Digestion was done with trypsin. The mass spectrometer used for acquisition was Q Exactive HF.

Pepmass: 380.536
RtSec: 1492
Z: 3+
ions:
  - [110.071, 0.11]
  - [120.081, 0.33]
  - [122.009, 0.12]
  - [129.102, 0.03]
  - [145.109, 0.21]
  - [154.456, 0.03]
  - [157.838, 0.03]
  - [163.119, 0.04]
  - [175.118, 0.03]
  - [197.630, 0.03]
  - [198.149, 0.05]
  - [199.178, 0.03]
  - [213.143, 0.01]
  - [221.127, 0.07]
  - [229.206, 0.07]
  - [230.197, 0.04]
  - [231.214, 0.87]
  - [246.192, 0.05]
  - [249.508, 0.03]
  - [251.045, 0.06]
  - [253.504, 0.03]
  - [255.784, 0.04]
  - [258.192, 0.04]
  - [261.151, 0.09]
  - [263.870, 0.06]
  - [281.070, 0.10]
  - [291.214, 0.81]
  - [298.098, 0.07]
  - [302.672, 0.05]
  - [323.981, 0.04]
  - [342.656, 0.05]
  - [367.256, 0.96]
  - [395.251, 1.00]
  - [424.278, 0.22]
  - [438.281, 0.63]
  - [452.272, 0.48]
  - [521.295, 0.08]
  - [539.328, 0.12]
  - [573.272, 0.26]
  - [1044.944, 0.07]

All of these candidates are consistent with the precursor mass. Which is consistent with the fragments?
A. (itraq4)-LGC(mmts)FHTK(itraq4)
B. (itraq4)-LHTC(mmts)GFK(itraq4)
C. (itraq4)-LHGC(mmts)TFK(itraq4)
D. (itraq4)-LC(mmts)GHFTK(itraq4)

C
b and y ions matched: 2 for A, 4 for B, 6 for C and 3 for D.

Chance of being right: 98%
Peak assignments:
- 110.071: Imm-H
- 120.081: Imm-F
- 145.109: intact tag
- 230.197: a1
- 258.192: b1
- 291.214: y1
- 342.656: b5-18^2
- 367.256: a2
- 395.251: b2
- 424.278: a3
- 438.281: y2
- 452.272: b3
- 539.328: y3